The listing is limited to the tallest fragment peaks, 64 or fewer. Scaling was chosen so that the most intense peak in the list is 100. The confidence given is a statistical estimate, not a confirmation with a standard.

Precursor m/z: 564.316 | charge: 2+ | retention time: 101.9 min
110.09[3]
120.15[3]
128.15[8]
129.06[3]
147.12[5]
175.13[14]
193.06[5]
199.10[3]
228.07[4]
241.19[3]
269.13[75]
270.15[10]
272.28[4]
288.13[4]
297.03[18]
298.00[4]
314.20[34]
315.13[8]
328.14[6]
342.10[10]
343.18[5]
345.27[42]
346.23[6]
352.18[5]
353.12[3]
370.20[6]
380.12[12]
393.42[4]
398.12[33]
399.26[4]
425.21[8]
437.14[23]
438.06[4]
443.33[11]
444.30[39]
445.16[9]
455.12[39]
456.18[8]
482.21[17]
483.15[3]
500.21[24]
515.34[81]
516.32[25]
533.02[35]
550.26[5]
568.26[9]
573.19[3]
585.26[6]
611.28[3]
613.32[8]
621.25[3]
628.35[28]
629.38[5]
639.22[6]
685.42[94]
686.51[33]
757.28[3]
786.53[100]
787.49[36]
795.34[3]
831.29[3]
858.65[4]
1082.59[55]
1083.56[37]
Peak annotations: 175.13 y1+ | 288.13 y2+ | 314.20 a2+ | 328.14 y3-NH3+ | 342.10 b2+ | 345.27 y3+ | 425.21 b3-H2O+ | 443.33 b3+ | 444.30 y4+ | 445.16 y4+ iso1 | 482.21 b4-H2O+ | 483.15 b4-H2O+ iso1 | 500.21 b4+ | 515.34 y5+ | 516.32 y5+ iso1 | 613.32 b5+ | 628.35 y6+ | 629.38 y6+ iso1 | 685.42 y7+ | 686.51 y7+ iso1 | 786.53 y8+ | 787.49 y8+ iso1
Top hit: C[Nethylmaleimide]LTGLAVGLR
Confidence: 0.99
Formula: C49H86N14O14S; Theoretical neutral mass: 1126.6169 Da; Cleavages seen: 8 of 9; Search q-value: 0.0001; Neutral mass: 1126.617 Da; Residues whose order the peaks leave open: C1-L2

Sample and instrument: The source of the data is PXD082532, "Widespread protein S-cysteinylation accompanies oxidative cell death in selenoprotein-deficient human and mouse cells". Species in the dataset: Homo sapiens and Mus musculus. The study asks whether disrupting selenocysteine metabolism upstream of GPX4 drives oxidative cell death, measuring protein S-cysteinylation. PSTK-knockout human HT-1080 cells and Txnrd1-knockout mouse Pfa1 cells were treated with or without buthionine sulfoximine to deplete glutathione, in the presence of liproxstatin-1, and cysteinylated, NEM-capped and unmodified cysteines were quantified in the same run. Sample details: extract: in-gel tryptic digest. Digested with trypsin. Acquisition: HCD on Orbitrap Fusion Lumos. Fragment tolerance: 0.5 m/z.